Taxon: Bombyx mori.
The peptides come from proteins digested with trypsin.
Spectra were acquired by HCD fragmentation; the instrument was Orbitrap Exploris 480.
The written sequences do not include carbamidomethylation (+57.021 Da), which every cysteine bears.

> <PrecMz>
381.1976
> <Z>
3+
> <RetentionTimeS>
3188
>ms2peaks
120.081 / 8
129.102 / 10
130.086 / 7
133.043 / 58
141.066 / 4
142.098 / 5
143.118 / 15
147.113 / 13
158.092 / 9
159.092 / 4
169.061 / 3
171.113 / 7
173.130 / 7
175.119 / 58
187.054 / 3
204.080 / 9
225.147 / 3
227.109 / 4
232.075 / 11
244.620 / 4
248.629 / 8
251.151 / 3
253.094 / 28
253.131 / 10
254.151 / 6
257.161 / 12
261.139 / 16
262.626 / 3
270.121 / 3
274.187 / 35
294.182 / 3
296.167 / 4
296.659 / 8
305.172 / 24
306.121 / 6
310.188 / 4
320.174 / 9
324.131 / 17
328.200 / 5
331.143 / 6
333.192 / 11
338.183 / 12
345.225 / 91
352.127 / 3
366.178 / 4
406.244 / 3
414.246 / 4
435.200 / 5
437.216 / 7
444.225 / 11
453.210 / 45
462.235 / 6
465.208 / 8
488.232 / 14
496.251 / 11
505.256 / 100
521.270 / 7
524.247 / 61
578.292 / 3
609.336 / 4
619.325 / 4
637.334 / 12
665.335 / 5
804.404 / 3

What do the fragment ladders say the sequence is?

The precursor at m/z 381.1976 with charge 3+ has a neutral mass of 1140.571 Da.

Start at 19.018 (water plus a proton) and follow the y series from the C-terminus:
y1 175.119: +156.101 = R
y2 274.187: +99.068 = V
y3 345.225: +71.038 = A
y4 505.256: +160.031 = C(+57.02)
y ion 804.404: +299.148 = a gap that could be L/I + W
Step from the last y ion to MH+: 337.17 = an open gap

The b ions, taken from the N-terminus, build up from a proton (1.007):
b ion 338.183: +337.176 = an open gap
b ion 453.210: +115.027 = D
b ion 524.247: +71.037 = A
b ion 637.334: +113.087 = L/I

Together the steps give [gap 337.176]DALCAVR, with each open stretch written as its mass. L = Leu or Ile.

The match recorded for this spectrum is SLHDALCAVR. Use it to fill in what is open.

- SLH: calculated 337.175, observed 337.176
Whole peptide: calculated 1140.571 Da, measured 1140.571.

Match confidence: 99%
Peak labels: 175.119 (y1) | 274.187 (y2) | 345.225 (y3) | 505.256 (y4) | 253.131 (y4^2+) | 804.404 (y7) | 338.183 (b3) | 453.210 (b4) | 227.109 (b4^2+) | 524.247 (b5) | 262.626 (b5^2+) | 637.334 (b6) | 158.092 (y1-NH3) | 257.161 (y2-NH3) | 328.200 (y3-NH3) | 488.232 (y4-NH3) | 244.620 (y4-NH3^2+) | 462.235 (y8-H2O^2+) | 320.174 (b3-H2O) | 435.200 (b4-H2O) | 619.325 (b6-H2O) | 173.130 (a2) | 310.188 (a3) | 496.251 (a5) | 609.336 (a6) | 143.118 (int(AV-CO)) | 171.113 (int(AV)) | 204.080 (int(CA-CO)) | 232.075 (int(CA)) | 251.151 (int(LH)) | 253.094 (int(HD)) | 324.131 (int(HDA)) | 331.143 (int(CAV)) | 366.178 (int(LHD)) | 437.216 (int(LHDA)) | 444.225 (int(LCAV)) | 133.043 (imm C(cam))